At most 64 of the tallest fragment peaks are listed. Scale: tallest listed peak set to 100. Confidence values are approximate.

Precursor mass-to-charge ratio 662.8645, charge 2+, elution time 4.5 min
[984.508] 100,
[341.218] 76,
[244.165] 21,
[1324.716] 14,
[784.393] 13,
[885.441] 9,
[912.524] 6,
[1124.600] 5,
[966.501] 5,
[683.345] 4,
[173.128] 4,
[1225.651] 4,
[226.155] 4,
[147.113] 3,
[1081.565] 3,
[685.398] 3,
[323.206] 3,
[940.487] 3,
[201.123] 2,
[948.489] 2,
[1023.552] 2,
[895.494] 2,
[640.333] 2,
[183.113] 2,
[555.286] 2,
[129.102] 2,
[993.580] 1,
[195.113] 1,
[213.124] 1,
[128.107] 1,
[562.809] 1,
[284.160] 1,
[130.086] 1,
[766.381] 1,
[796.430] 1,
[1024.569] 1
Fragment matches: 129.102 is y1-H2O, 130.086 is y1-NH3, 147.113 is y1, 173.128 is a2, 183.113 is b2-H2O, 195.113 is PP internal, 201.123 is b2, 226.155 is y2-H2O, 244.165 is y2, 284.160 is b3-H2O, 323.206 is y3-H2O, 341.218 is y3, 562.809 is y11^2, 640.333 is y6, 685.398 is b7, 796.430 is y7, 895.494 is y8, 966.501 is b10-H2O, 984.508 is b10, 1023.552 is y10, 1081.565 is b11, 1124.600 is y11, 1225.651 is y12, 1324.716 is prec
ID: VTTGAVRPSDPPK
Estimated confidence: 0.99
Competing matches: none
PTMs: none
Matched intensity: 86%
Bond coverage: 9 of 12
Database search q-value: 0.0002
Precursor neutral mass: 1323.714 Da
Order not shown by the fragments: G4-A5, P8-D10

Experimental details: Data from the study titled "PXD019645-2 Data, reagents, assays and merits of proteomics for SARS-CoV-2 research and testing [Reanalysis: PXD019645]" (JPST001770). Enzyme used for proteolysis: trypsin. Instrument used: Orbitrap Fusion Lumos.